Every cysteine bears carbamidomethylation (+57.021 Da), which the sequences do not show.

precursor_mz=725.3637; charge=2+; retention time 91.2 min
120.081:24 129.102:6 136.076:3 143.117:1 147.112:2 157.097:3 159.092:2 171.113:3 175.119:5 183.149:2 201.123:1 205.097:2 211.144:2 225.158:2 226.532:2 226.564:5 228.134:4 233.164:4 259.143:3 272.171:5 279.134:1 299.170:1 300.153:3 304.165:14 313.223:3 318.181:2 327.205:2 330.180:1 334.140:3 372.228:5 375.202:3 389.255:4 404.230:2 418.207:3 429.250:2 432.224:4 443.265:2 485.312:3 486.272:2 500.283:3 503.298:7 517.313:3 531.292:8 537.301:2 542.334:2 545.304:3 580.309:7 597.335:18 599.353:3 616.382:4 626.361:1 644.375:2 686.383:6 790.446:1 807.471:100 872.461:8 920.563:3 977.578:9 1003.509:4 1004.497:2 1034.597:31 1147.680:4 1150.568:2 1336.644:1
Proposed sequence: IGEFMWSVVEPR, 0.99
Chemical formula: C67H100N16O18S
Theoretical neutral mass: 1448.7122 Da
Precursor mass error: +0.4 ppm
Cleavages seen: 10 of 11
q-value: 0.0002
Organism: Fervidobacterium pennivorans
Observed mass: 1448.713 Da
Assigned peaks: [(120.081, "F immonium"), (143.117, "a(2)"), (159.092, "W immonium"), (171.113, "b(2)"), (175.119, "y(1)"), (272.171, "y(2)"), (300.153, "b(3)"), (500.283, "y(4)"), (599.353, "y(5)"), (686.383, "y(6)"), (872.461, "y(7)"), (1003.509, "y(8)"), (1150.568, "y(9)"), (1336.644, "y(11)")]
Probably co-isolated: VGFIGGIPIPPVER/2 at m/z 725.92, with b(2) 157.097, b(3) 304.165, b(6) 531.292, y(5) 597.335, b(7) 644.375, y(7) 807.471, y(9) 977.578, y(10) 1034.597, b(12) 1147.680

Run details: Derived from Fervidobacterium pennivorans DSM 9078. The peptides come from proteins digested with trypsin. Mass spectrometer: Orbitrap Exploris 480.